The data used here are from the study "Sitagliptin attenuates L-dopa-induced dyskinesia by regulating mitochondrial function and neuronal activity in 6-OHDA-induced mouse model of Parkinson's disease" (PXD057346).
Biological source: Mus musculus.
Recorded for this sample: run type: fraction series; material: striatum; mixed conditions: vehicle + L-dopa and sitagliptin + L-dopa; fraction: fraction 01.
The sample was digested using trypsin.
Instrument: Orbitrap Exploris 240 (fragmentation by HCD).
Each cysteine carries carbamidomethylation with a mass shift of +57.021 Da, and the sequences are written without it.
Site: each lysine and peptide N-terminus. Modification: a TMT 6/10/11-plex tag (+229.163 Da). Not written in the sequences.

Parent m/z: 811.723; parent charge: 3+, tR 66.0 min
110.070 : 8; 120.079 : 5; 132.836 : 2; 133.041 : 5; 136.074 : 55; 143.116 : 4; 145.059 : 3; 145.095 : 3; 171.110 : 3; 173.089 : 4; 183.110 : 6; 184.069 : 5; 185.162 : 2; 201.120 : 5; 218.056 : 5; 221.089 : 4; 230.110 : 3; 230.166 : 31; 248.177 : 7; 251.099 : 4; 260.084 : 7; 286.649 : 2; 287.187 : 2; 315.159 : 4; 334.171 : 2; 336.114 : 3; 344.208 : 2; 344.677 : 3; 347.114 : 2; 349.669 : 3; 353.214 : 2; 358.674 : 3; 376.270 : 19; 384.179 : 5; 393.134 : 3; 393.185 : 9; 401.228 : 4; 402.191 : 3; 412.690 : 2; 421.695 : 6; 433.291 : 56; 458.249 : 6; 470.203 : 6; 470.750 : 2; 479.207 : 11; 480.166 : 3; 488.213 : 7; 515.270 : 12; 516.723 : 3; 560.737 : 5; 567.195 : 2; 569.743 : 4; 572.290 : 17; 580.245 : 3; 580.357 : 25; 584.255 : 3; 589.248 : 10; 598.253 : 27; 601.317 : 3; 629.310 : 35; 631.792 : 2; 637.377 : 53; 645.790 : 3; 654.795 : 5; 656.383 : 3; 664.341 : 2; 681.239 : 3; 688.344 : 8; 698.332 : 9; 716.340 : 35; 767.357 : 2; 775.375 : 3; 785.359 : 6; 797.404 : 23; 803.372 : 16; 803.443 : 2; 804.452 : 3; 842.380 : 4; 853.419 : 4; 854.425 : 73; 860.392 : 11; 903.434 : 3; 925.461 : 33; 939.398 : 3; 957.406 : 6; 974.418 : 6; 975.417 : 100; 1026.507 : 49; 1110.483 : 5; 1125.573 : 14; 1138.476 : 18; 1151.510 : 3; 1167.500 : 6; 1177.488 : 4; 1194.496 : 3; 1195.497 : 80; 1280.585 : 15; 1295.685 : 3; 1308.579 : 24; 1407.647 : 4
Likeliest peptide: GGGGGGGSSGDYGLVTAGCGFGK
Certainty: 99%
Other possibilities: -
Calculated monoisotopic mass: 2432.1796 Da | Bonds covered: 22 of 22 | Source protein: Protein phosphatase PTC7 homolog (Pptc7, Q6NVE9) | Taxon: Mus musculus | Measured neutral mass: 2432.147 Da | Specificity: one end was not made by the enzyme | Order taken from the database: none
Ion assignments: 975.417 (b11), 1195.497 (b13), 854.425 (y6), 433.291 (y2), 136.074 (Y immonium), 637.377 (y4), 1026.507 (y8), 629.310 (b7), 716.340 (b8), 925.461 (y7), 230.166 (cleaved tag), 580.357 (y3), 1308.579 (b14), 797.404 (y5), 376.270 (y1), 1138.476 (b12), 572.290 (b6), 803.372 (b9), 1280.585 (a14), 1125.573 (y9), 515.270 (b5), 860.392 (b10), 698.332 (b8-H2O), 688.344 (a8), 260.084 (internal SGD), 785.359 (b9-H2O), 183.110 (internal VT-H2O), 458.249 (b4), 957.406 (b11-H2O), 1167.500 (a13), 120.079 (F immonium), 133.041 (C(cam) immonium), 201.120 (internal VT), 218.056 (internal GC), 1110.483 (a12), 1407.647 (b15), 842.380 (b10-H2O), 221.089 (internal YG), 173.089 (internal TA), 401.228 (b3), 1177.488 (b13-H2O), 143.116 (internal GL-CO), 393.134 (internal GDYG), 171.110 (internal GL), 145.095 (internal TA-CO), 336.114 (internal GDY), 775.375 (a9), 601.317 (a7), 1295.685 (y11), 145.059 (internal GS), 230.110 (internal TAG), 287.187 (b1), 344.208 (b2), 334.171 (internal YGL), 347.114 (internal SSGD)